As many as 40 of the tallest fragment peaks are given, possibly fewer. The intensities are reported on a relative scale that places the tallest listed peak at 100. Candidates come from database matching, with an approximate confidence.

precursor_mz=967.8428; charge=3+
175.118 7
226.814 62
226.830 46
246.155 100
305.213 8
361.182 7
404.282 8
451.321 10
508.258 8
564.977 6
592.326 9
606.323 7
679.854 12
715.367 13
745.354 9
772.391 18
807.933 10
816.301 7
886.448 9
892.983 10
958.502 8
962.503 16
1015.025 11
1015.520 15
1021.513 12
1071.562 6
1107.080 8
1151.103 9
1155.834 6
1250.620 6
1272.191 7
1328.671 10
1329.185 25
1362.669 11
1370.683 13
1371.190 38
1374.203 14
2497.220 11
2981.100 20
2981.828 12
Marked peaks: {"y1": 175.118, "y2": 246.155, "y3": 361.182, "b1": 404.282, "b17^2": 1015.025, "b18^2": 1071.562, "b19^2": 1107.080, "b24^2": 1328.671, "intact tag": 305.213, "b17^2 M+1": 1015.520}
Candidates:
- [TMTpro]-VNTIEERPGGAANVAMNIASLGAN[Deamidated]AR (confidence 25%)
- [TMTpro]-VN[Deamidated]TIEERPGGAANVAMNIASLGANAR (confidence 10%)
- other (confidence 65%)
Localization is not certain.

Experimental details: The protein sample was treated with trypsin for digestion. Note that the instrument was Orbitrap Fusion Lumos.